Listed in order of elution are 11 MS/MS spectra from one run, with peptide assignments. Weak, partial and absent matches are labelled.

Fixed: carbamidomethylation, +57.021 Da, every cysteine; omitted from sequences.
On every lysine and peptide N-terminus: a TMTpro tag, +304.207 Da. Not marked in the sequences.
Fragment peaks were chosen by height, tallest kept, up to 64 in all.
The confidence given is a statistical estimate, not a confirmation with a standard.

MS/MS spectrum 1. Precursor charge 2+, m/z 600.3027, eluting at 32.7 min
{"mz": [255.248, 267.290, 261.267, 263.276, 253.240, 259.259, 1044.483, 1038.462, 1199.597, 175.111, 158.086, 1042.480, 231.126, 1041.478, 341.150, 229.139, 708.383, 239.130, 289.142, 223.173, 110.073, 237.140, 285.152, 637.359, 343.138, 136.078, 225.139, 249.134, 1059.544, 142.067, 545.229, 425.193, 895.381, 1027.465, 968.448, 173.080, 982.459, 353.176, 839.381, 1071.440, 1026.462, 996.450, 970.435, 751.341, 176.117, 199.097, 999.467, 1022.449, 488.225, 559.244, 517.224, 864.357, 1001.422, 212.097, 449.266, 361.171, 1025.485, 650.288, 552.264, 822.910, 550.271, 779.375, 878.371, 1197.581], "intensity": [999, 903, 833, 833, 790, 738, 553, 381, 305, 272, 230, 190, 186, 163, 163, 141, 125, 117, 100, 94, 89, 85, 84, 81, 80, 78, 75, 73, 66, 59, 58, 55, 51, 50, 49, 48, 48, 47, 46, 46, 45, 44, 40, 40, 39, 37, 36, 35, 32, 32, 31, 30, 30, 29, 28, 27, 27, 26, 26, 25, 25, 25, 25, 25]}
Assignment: GSTSAMADR, 65%
Explained peaks:
- 650.288: y6
- 751.341: y7 +T
- 449.266: b2 +GS
- 708.383: b5 +TSA
- 1025.485: b8 +MAD
- 1199.597: p

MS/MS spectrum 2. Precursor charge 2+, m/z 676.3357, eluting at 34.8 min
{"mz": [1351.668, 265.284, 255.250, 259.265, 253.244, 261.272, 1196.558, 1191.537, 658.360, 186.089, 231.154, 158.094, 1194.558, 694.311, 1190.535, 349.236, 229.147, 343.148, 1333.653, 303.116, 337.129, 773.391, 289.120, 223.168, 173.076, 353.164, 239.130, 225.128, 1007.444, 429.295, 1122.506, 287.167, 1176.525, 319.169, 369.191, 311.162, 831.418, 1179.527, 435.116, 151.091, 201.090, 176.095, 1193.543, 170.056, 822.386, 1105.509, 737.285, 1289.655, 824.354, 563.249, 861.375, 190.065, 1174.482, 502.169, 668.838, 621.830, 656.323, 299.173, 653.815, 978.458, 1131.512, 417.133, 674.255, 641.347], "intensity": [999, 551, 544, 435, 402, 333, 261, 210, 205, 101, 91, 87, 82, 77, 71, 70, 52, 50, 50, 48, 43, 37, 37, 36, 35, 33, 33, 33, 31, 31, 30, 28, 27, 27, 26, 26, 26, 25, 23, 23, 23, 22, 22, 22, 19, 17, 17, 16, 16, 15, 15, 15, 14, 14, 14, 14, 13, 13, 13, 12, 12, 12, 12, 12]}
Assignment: GCGDQGQLGR, 40%
Explained peaks:
- 658.360: y6
- 773.391: y7 +D
- 694.311: b4
- 822.386: b5 +Q
- 1007.444: b7 +GQ
- 158.094: y1-NH3
- 641.347: y6-NH3
- 861.375: b6-H2O
- 1351.668: p

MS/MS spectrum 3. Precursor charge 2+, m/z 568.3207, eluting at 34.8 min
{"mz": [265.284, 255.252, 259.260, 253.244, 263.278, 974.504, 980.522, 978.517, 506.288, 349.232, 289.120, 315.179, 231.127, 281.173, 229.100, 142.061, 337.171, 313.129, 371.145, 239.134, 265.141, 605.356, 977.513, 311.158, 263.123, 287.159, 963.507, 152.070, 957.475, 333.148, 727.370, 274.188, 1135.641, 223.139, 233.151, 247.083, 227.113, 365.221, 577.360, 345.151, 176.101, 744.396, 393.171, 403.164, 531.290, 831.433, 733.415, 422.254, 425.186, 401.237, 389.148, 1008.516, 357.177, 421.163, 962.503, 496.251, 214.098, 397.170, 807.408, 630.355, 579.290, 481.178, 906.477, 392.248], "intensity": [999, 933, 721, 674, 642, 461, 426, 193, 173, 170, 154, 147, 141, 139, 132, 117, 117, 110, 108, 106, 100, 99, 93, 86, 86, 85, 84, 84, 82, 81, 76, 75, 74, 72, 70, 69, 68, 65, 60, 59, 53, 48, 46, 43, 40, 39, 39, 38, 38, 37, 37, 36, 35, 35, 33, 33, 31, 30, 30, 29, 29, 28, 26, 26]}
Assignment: SNVQEVR, 70%
Explained peaks:
- 274.188: y2 +VR
- 531.290: y4 +QE
- 630.355: y5 +V
- 744.396: y6 +N
- 392.248: b1 +S
- 506.288: b2 +N
- 605.356: b3 +V
- 733.415: b4 +Q
- 727.370: y6-NH3
- 577.360: a3
- 1135.641: p

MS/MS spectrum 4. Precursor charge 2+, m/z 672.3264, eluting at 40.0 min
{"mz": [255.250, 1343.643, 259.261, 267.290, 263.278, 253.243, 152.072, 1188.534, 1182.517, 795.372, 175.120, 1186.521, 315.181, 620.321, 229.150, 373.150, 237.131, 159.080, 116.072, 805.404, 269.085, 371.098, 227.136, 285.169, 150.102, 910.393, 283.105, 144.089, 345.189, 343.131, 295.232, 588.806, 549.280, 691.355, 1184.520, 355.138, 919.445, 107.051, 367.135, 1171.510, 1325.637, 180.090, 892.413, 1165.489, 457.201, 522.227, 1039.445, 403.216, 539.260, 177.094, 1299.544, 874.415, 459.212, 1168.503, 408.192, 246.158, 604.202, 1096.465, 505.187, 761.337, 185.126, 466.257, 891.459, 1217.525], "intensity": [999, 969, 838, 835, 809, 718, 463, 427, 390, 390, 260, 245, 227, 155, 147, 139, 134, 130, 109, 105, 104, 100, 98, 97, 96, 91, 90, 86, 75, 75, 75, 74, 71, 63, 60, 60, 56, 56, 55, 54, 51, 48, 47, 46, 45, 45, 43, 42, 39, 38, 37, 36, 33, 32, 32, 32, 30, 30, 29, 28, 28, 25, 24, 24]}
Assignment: EDAAEDYAR, 55%
Explained peaks:
- 175.120: y1 +R
- 246.158: y2 +A
- 795.372: y7
- 910.393: y8 +D
- 549.280: b2 +ED
- 620.321: b3 +A
- 691.355: b4 +A
- 1343.643: p

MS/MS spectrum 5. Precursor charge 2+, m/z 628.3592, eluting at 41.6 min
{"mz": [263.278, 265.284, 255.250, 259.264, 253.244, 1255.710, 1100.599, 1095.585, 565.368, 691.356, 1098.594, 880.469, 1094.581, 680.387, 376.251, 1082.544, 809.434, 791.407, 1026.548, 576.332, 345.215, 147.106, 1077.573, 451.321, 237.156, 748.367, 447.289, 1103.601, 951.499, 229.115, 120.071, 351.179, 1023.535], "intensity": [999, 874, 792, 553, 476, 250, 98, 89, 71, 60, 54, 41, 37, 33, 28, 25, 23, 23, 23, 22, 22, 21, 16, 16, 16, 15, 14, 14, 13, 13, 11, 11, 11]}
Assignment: AAEDGGK, 90%
Elemental formula: C41[13C]14H92N10[15N]4O18 | Theoretical neutral mass: 1254.7065 Da | Explained intensity: 12% | Bond coverage: 5 of 6 | Peptide ends: one end was not made by the enzyme
Explained peaks:
- 451.321: y1 +K
- 565.368: y3 +GG
- 680.387: y4 +D
- 809.434: y5 +E
- 880.469: y6 +A
- 376.251: b1 +A
- 447.289: b2 +A
- 576.332: b3 +E
- 691.356: b4 +D
- 1255.710: p

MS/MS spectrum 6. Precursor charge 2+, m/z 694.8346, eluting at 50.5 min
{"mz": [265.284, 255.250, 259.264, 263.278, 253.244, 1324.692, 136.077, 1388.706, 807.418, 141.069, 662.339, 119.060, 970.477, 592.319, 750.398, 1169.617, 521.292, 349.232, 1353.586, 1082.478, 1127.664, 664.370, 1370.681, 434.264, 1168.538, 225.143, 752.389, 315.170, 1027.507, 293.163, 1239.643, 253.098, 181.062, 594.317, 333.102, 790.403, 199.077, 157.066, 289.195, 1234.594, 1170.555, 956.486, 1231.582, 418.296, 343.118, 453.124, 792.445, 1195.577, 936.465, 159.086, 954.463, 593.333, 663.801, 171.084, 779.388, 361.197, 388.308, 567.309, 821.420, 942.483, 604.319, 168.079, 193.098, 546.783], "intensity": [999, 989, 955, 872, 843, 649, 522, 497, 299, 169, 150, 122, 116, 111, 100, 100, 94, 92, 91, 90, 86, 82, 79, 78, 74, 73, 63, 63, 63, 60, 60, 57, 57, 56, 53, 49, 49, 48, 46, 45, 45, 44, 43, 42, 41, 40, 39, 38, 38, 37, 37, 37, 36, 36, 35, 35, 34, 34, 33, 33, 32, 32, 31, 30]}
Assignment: DTAASGYGTQN, 35%
Explained peaks:
- 521.292: b2 +DT
- 592.319: b3 +A
- 750.398: b5 +AS
- 807.418: b6 +G
- 970.477: b7 +Y
- 1027.507: b8 +G
- 942.483: a7
- 136.077: imm Y

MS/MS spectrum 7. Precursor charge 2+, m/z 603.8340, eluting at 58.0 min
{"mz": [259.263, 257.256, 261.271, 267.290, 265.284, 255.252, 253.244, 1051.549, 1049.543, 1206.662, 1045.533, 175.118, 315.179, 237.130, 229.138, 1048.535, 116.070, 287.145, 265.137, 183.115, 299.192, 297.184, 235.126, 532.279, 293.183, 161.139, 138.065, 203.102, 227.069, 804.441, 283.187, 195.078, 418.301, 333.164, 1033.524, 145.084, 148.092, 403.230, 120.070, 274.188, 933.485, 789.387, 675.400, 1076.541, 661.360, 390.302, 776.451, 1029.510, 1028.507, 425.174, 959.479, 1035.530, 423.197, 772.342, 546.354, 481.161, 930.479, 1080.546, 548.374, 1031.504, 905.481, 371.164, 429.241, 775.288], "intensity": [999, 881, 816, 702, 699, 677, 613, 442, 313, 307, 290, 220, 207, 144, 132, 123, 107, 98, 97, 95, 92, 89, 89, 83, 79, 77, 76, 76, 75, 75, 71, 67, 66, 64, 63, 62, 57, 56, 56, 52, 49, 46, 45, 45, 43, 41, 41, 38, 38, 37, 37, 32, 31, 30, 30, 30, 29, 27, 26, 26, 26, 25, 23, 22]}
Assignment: LQEEEVR, 80%
Explained peaks:
- 175.118: y1 +R
- 274.188: y2 +V
- 403.230: y3 +E
- 532.279: y4 +E
- 789.387: y6 +QE
- 418.301: b1 +L
- 546.354: b2 +Q
- 675.400: b3 +E
- 804.441: b4 +E
- 933.485: b5 +E
- 772.342: y6-NH3
- 390.302: a1
- 776.451: a4
- 1206.662: p

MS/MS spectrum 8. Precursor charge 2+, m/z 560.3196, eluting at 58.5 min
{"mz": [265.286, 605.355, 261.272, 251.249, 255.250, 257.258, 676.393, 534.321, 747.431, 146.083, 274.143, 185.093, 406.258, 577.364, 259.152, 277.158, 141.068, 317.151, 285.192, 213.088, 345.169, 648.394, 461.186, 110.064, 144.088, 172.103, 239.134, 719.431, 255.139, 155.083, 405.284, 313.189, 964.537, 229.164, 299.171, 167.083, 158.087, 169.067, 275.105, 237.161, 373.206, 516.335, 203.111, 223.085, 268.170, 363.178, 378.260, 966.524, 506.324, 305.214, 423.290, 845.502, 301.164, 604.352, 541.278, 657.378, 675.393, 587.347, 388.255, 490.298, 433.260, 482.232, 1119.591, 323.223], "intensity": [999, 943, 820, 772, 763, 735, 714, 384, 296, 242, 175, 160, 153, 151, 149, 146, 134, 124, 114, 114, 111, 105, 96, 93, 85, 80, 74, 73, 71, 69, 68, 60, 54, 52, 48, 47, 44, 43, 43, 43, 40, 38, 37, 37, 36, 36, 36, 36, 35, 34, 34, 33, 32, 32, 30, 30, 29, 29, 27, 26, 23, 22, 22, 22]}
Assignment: TQAAAVAT(-18.01)T, 45%; alternatively TQAAAVATT(-18.01), 45%
The fragments leave the site open.
Explained peaks (best match):
- 274.143: y3 +AT(-18.01)T
- 373.206: y4 +V
- 406.258: b1 +T
- 534.321: b2 +Q
- 605.355: b3 +A
- 676.393: b4 +A
- 747.431: b5 +A
- 185.093: y2-H2O
- 587.347: b3-H2O
- 378.260: a1
- 506.324: a2
- 577.364: a3
- 648.394: a4
- 719.431: a5
- 313.189: int. AAAV
- 305.214: intact tag

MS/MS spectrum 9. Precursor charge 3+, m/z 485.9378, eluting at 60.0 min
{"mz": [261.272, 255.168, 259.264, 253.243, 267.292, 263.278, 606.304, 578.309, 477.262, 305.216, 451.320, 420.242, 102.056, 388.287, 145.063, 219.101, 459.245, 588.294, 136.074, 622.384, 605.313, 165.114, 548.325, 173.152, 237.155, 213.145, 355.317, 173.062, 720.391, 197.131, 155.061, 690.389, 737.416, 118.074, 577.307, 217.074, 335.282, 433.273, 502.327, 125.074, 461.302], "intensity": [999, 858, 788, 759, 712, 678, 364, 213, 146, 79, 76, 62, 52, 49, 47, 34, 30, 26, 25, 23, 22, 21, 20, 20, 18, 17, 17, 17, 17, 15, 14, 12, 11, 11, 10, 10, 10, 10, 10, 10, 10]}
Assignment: DGEIDGNK, 90%
Elemental formula: C49[13C]14H104N12[15N]4O22 | Theoretical neutral mass: 1454.7862 Da | Explained intensity: 17% | Bond coverage: 6 of 7 | Peptide ends: one end was not made by the enzyme
Explained peaks:
- 451.320: y1 +K
- 622.384: y3 +GN
- 737.416: y4 +D
- 420.242: b1 +D
- 477.262: b2 +G
- 606.304: b3 +E
- 720.391: y4-NH3
- 588.294: b3-H2O
- 578.309: a3
- 102.056: imm E
- 305.216: intact tag

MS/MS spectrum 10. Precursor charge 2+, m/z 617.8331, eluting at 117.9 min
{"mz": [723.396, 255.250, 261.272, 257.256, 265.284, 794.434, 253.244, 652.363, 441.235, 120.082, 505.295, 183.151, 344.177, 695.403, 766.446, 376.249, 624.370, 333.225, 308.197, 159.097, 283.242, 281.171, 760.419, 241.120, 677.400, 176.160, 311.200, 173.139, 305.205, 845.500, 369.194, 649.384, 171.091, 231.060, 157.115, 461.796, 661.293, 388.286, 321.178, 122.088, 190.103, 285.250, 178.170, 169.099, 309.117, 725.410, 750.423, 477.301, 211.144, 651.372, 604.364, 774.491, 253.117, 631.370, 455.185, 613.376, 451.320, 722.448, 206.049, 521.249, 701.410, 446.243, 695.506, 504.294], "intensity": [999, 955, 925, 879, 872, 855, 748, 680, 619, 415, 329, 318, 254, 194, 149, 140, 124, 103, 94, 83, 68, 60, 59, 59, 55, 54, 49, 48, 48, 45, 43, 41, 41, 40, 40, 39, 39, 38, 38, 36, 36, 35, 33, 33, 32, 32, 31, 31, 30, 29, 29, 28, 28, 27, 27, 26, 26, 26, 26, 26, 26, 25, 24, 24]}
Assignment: AEFAAPPLD, 98%
Elemental formula: C51[13C]7H88N10[15N]2O17 | Theoretical neutral mass: 1233.6566 Da | Explained intensity: 42% | Bond coverage: 6 of 8 | Peptide ends: one end was not made by the enzyme
Explained peaks:
- 344.177: y3 +PLD
- 441.235: y4 +P
- 376.249: b1 +A
- 505.295: b2 +E
- 652.363: b3 +F
- 723.396: b4 +A
- 794.434: b5 +A
- 477.301: a2
- 624.370: a3
- 695.403: a4
- 308.197: int. PPL
- 120.082: imm F

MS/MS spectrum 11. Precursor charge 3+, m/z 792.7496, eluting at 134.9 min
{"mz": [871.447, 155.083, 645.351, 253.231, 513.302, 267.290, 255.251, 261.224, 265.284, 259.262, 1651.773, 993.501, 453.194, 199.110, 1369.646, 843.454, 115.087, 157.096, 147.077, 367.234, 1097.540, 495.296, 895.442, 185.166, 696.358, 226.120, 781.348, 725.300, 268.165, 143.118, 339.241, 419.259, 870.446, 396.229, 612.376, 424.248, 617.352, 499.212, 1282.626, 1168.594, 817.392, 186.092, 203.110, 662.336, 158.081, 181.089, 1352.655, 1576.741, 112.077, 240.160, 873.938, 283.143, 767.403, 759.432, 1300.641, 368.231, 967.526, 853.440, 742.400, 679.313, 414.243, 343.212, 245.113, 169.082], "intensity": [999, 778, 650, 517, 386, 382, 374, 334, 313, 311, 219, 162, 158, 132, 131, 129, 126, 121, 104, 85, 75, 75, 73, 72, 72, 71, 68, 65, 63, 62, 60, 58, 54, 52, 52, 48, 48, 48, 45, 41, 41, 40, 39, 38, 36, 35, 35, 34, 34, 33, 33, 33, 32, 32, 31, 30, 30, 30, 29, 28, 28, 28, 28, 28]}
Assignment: GGPEPEPEAGGSPQGLVPGIVGA, 99%
Elemental formula: C98[13C]7H167N25[15N]2O35 | Theoretical neutral mass: 2375.2293 Da | Explained intensity: 40% | Bond coverage: 12 of 22 | Peptide ends: one end was not made by the enzyme
Explained peaks:
- 147.077: y2 +GA
- 513.302: y6
- 612.376: y7 +V
- 419.259: b2 +GG
- 645.351: b4 +PE
- 742.400: b5 +P
- 871.447: b6 +E
- 1097.540: b8 +PE
- 1168.594: b9 +A
- 1282.626: b11 +GG
- 1369.646: b12 +S
- 1651.773: b15 +PQG
- 853.440: b6-H2O
- 1576.741: b14-H2O
- 843.454: a6
- 268.165: int. PGI
- 367.234: int. GLVP
- 453.194: int. PEPE
- 499.212: int. PEAGGS

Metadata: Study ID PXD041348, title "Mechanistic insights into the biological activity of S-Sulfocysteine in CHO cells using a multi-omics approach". This sample is of Cricetulus griseus origin. Conditions of this sample: run type: fraction series; strain: CHO-K1 GS; material: cells; extract: tryptic peptides, high pH reversed-phase fraction; fraction: fraction 1. Enzyme used for proteolysis: trypsin. Analysis was carried out on timsTOF Pro.